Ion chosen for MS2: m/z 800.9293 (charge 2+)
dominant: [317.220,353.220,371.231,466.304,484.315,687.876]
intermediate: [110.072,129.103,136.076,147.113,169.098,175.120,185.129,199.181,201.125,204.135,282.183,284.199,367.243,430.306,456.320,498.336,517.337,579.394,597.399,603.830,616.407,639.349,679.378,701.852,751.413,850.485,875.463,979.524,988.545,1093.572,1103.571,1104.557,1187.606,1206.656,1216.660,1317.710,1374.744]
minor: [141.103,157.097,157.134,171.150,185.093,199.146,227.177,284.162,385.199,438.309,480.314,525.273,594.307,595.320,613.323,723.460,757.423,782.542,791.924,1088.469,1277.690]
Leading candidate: SPVTIDIDESIGKAR (fairly high, 90%)
Modified residues: none
Error: -1.7 ppm
Backbone bonds with an ion: 8 of 14
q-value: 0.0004
Protein match: CBS domain-containing protein (MMP1016, Q6LYH5)
Taxon: Methanococcus maripaludis
Matched peaks: a_2 = 157.097 | y_1 = 175.120 | b_2 = 185.093 | b_3 = 284.162 | b_6 = 613.323 | y_14++ = 757.423 | p-H2O++ = 791.924 | y_8 = 875.463 | y_9 = 988.545 | y_10 = 1103.571 | y_11 = 1216.660 | y_12 = 1317.710

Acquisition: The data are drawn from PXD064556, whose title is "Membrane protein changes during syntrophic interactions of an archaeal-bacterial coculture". Species in the dataset: Nitratidesulfovibrio vulgaris str. Hildenborough and Methanococcus maripaludis S2. The sample: material: whole cells; medium: CCMA medium, anaerobic, 37 °C; time: stationary phase. The peptides come from proteins digested with trypsin. MS/MS on Orbitrap Exploris 480, fragmentation by HCD.